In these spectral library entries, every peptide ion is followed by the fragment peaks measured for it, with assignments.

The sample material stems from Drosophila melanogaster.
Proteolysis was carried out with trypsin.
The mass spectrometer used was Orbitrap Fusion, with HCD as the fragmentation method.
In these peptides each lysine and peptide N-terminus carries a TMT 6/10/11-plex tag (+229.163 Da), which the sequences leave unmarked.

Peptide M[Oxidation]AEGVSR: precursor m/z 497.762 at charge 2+
158.09	81	y1-NH3
173.15	14	?
175.12	220	y1
176.16	19	?
186.15	16	?
188.16	22	?
202.18	18	?
203.18	23	?
227.11	13	?
230.17	239	tag ion
245.12	94	y2-NH3
247.20	15	?
248.18	74	?
258.11	14	int AEG
260.20	29	?
262.15	18	y2
273.21	23	?
285.21	20	?
304.16	12	?
313.21	27	?
330.23	23	?
350.16	13	?
356.25	12	?
358.23	28	?
376.28	70	?
384.24	24	b2-CH4SO
401.21	12	y4-NH3
418.24	118	y4
422.75	130	?
450.76	12	?
452.25	44	?
456.76	53	?
457.30	13	?
459.28	31	?
465.26	15	?
465.76	999	p-CH4SO 2+
472.25	21	?
473.76	13	?
485.29	20	?
488.76	16	p-H2O 2+
490.25	36	?
504.37	13	?
513.29	64	b3-CH4SO
547.28	34	y5
562.25	20	?
570.31	152	b4-CH4SO
616.30	53	?
618.32	135	y6
634.31	34	b4
641.38	63	?
669.38	87	b5-CH4SO
673.33	22	?
699.30	13	?
701.36	58	?
728.41	13	?
733.37	13	b5
755.37	17	?
756.41	37	b6-CH4SO
758.38	18	?
772.39	97	?
773.39	149	?
775.40	146	?
837.39	19	?
839.40	14	?
Match probability: 99%

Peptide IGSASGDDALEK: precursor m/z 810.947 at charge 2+
173.15	29	?
175.16	22	?
176.16	55	?
186.15	30	?
188.16	57	?
229.17	28	?
229.19	12	?
230.17	999	tag ion
248.18	10	?
313.24	17	?
315.26	255	a1
343.25	246	b1
375.12	13	int SGDD
376.28	362	y1
400.28	113	b2
428.14	11	?
446.15	14	?
459.31	66	a3
469.30	15	b3-H2O
487.31	175	b3
505.32	185	y2
530.35	67	a4
540.34	14	b4-H2O
558.35	116	b4
617.38	26	a5
618.40	96	y3
643.23	11	?
645.38	73	b5
689.44	292	y4
702.40	25	b6
719.43	12	?
745.44	12	?
801.94	52	p-H2O 2+
804.47	144	y5
817.43	161	b7
860.47	16	?
914.45	14	b8-H2O
919.50	21	y6
932.46	261	b8
975.50	11	a9
976.52	47	y7
1003.49	88	b9
1063.55	53	y8
1088.58	17	a10
1116.58	52	b10
1134.59	26	y9
1221.62	19	y10
1245.62	41	b11
1263.63	20	?
1278.64	77	y11
1391.73	22	?
1445.75	16	?
1462.76	42	?
1463.76	95	?
1465.77	72	?
Match probability: 99%

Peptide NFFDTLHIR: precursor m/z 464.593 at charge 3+
120.08	999	imm(F)
156.11	30	?
158.09	41	y1-NH3
166.06	24	?
171.08	16	?
175.12	389	y1
176.16	25	?
178.13	24	?
187.14	88	?
189.09	16	?
199.07	14	?
213.13	278	y3 2+
223.16	198	int LH-CO
230.17	170	tag ion
234.12	37	?
247.20	15	?
251.15	243	int LH
263.10	46	int FD
268.18	17	?
269.68	41	y4 2+
271.18	71	y2-NH3
288.20	331	y2
298.19	14	?
316.22	135	a1
334.19	16	int TLH-H2O
343.21	17	?
344.21	937	b1
347.22	16	?
352.20	74	int TLH
364.23	29	int LHI
365.23	18	?
373.20	25	?
390.23	51	?
408.24	175	y3-NH3
425.26	676	y3
439.23	25	?
449.21	16	?
467.23	63	int DTLH
472.32	14	?
490.28	17	?
491.28	945	b2
521.32	31	y4-NH3
538.35	252	y4
543.33	27	?
580.31	16	?
593.33	14	?
595.37	28	?
610.36	71	a3
621.38	17	y5-H2O
622.37	19	y5-NH3
638.35	174	b3
639.39	232	y5
655.38	27	?
681.39	37	?
736.35	28	b4-NH3
736.41	45	y6-H2O
737.40	19	y6-NH3
753.38	624	b4
754.42	203	y6
810.40	40	?
826.43	43	a5
836.42	66	b5-H2O
854.43	97	b5
901.49	26	y7
Match probability: 99%

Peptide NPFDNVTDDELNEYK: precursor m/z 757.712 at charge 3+
120.08	38	imm(F)
136.08	52	imm(Y)
175.12	41	?
176.16	36	?
185.06	73	?
201.12	32	int VT
203.07	36	int DD-CO
216.10	39	int NE-CO
217.08	114	int TD
226.08	50	int NE-H2O
228.13	40	int LN
230.08	63	int DN
230.17	566	tag ion
231.06	74	int DD
244.09	68	int NE
245.08	134	int DE
248.18	77	?
280.67	92	?
299.06	105	?
314.10	41	int TDD-H2O
316.22	77	a1
332.11	180	int TDD
344.21	711	b1
355.07	32	?
359.03	77	?
360.10	54	int DDE
360.15	54	int PFD
376.28	765	y1
409.21	35	?
415.04	34	?
441.27	76	b2
443.14	33	?
458.74	63	?
461.15	47	int TDDE
473.33	51	?
474.20	47	int PFDN
500.75	55	?
509.26	42	?
509.76	54	?
539.34	859	y2
560.34	71	a3
588.33	255	b3
605.36	35	?
650.37	116	y3-H2O
668.38	320	y3
678.37	38	?
703.36	758	b4
765.40	139	y4-NH3
782.42	521	y4
789.41	46	a5
793.39	69	?
800.38	32	b5-NH3
817.40	999	b5
878.48	59	y5-NH3
888.48	156	a6
895.51	140	y5
916.47	366	b6
1007.53	37	y6-NH3
1017.52	81	b7
1132.55	70	b8
1247.57	114	b9
1248.58	115	b9 M+1
1376.62	80	b10
1377.62	98	b10 M+1
Match probability: 99%

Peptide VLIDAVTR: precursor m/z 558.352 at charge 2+
120.08	52	?
136.08	481	?
144.08	40	?
156.08	43	?
158.09	104	y1-NH3
165.05	209	?
175.12	473	y1
176.16	45	?
182.08	419	?
186.15	48	?
188.16	73	?
230.17	999	tag ion
248.18	342	?
253.12	100	?
259.14	191	y2-NH3
272.17	38	?
276.17	50	y2
293.11	34	?
301.24	211	a1
315.26	128	?
329.24	324	b1
342.20	43	int LID
343.25	285	?
345.20	38	?
376.28	356	?
414.33	49	a2
425.57	37	?
442.32	467	b2
443.28	112	?
446.27	750	y4
447.31	43	?
457.30	54	?
473.33	100	?
475.34	49	?
486.32	71	?
489.36	39	?
514.32	77	?
543.37	87	?
555.41	126	b3
561.30	69	y5
565.28	54	?
571.36	836	?
583.32	80	?
637.85	121	?
651.85	95	?
656.39	49	?
670.43	772	b4
674.38	85	y6
703.43	50	?
706.43	111	?
734.43	379	?
736.35	52	?
741.47	465	b5
787.47	258	y7
812.54	36	a6
835.48	111	?
840.54	158	b6
863.47	305	?
886.53	96	?
918.45	56	?
943.55	41	?
957.57	205	?
958.57	384	?
960.58	403	?
Match probability: 99%